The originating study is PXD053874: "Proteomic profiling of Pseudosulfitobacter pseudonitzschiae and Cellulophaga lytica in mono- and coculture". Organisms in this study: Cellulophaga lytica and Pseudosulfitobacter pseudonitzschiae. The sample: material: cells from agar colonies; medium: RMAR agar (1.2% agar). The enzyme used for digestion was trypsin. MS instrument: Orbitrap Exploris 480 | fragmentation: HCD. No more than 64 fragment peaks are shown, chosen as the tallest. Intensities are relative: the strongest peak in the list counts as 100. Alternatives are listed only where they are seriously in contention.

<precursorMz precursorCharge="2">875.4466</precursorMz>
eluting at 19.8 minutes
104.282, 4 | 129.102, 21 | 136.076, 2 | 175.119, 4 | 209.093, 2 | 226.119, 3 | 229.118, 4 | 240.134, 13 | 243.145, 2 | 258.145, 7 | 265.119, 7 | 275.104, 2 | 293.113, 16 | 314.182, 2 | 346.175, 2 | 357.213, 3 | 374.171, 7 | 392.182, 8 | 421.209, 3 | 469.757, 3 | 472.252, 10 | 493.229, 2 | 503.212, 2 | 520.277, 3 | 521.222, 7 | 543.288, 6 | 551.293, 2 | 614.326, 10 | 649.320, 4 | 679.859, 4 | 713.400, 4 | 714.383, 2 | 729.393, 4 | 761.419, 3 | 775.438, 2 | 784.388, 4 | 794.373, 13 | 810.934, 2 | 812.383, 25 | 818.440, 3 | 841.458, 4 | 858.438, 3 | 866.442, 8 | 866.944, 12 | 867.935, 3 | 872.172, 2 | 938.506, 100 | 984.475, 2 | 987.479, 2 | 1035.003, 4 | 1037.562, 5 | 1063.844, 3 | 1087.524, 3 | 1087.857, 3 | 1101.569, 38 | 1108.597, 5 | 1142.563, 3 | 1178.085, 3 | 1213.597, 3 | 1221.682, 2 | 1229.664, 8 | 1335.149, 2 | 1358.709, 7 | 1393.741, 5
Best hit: EYVEKYPQVAAPAER
ID confidence: 99%
Precursor mass error: +3.0 ppm
Matched intensity: 78%
Bond coverage: 11 of 14
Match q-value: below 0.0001
Organism: Cellulophaga lytica
Measured neutral mass: 1748.879 Da
Stretches of unproven order: E1-Y2, P12-E14
Ion assignments: 136.076 = immonium Y, 175.119 = y1, 226.119 = PQ internal, 229.118 = VE internal, 240.134 = AAP internal, 258.145 = EK internal, 265.119 = a2, 275.104 = b2-H2O, 293.113 = b2, 357.213 = VEK internal, 374.171 = b3-H2O, 392.182 = b3, 421.209 = EKY internal, 469.757 = y9++, 472.252 = y4, 493.229 = a4, 503.212 = b4-H2O, 520.277 = YVEK internal, 521.222 = b4, 543.288 = y5, 551.293 = y10++, 614.326 = y6, 649.320 = b5, 679.859 = y12++, 713.400 = y7, 729.393 = y13++, 784.388 = a6, 794.373 = b6-H2O, 812.383 = b6, 841.458 = y8, 866.442 = precursor-H2O++, 866.944 = precursor-H2O++ isotope, 938.506 = y9, 1101.569 = y10, 1229.664 = y11, 1358.709 = y12